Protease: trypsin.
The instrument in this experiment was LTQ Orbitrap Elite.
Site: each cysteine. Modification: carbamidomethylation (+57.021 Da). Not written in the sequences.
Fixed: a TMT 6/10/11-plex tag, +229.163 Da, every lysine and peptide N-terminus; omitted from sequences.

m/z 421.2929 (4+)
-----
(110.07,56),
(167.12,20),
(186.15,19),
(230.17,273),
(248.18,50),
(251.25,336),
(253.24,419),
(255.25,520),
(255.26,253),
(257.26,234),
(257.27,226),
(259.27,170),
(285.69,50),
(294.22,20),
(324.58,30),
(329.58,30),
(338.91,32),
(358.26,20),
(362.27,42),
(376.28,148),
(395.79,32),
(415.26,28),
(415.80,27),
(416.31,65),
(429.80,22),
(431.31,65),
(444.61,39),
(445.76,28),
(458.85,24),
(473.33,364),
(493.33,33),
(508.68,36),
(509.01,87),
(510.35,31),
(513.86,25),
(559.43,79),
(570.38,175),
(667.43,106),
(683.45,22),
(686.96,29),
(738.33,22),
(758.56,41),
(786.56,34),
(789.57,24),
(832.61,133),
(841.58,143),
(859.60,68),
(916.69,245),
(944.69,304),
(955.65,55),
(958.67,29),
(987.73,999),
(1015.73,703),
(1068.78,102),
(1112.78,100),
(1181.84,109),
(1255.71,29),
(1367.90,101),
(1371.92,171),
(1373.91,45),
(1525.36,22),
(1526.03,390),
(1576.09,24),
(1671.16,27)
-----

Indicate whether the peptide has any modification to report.
None to report.

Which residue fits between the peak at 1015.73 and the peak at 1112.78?
It works out to 97.05, which fits proline (P) (residue mass 97.05).

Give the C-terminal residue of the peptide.
K, that is, lysine.

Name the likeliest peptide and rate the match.
KKAPPPK
Match probability: 0.99

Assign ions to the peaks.
230.17 [intact tag] | 285.69 [y3++] | 294.22 [b1++] | 358.26 [y1-H2O+] | 376.28 [y1+] | 473.33 [y2+] | 559.43 [a1+] | 570.38 [y3+] | 667.43 [y4+] | 841.58 [parent++] | 916.69 [a2+] | 944.69 [b2+] | 987.73 [a3+] | 1015.73 [b3+] | 1112.78 [b4+]

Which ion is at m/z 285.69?
m/z 285.69: y3++, the last 3 residues (PPK), charge 2+.

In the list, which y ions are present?
y1, y2, y3 and y4.